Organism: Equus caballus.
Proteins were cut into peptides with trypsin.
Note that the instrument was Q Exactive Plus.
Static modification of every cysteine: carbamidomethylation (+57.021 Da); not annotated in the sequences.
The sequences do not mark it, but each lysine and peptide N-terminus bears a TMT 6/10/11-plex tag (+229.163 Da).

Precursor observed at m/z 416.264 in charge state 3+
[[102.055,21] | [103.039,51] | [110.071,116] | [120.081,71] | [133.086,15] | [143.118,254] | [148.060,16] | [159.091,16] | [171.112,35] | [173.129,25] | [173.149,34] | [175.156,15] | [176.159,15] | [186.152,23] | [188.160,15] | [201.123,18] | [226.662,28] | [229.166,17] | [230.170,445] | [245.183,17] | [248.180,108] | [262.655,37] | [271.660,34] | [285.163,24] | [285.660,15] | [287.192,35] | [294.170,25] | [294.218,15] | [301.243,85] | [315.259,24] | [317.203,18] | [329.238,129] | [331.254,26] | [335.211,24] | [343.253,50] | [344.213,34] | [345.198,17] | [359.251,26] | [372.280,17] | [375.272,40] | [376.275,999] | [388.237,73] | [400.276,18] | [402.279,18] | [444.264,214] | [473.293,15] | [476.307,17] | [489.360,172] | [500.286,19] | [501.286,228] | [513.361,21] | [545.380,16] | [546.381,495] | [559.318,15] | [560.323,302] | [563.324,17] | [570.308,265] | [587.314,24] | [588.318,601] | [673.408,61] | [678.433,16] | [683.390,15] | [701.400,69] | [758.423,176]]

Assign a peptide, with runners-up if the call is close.
VDGSLGLK (confident)

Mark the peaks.
143.118,int LG-CO
171.112,int LG
173.129,int SL-CO
201.123,int SL
230.170,tag ion
245.183,y2++
301.243,a1+
329.238,b1+
359.251,y1-NH3+
376.275,y1+
444.264,b2+
473.293,a3+
489.360,y2+
501.286,b3+
546.381,y3+
560.323,a4+
570.308,b4-H2O+
588.318,b4+
673.408,a5+
683.390,b5-H2O+
701.400,b5+
758.423,b6+

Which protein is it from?
BPI fold containing family A member 2 (BPIFA2, F7DU87), residues 96 to 103 (not unique: other genes encoding it, 1).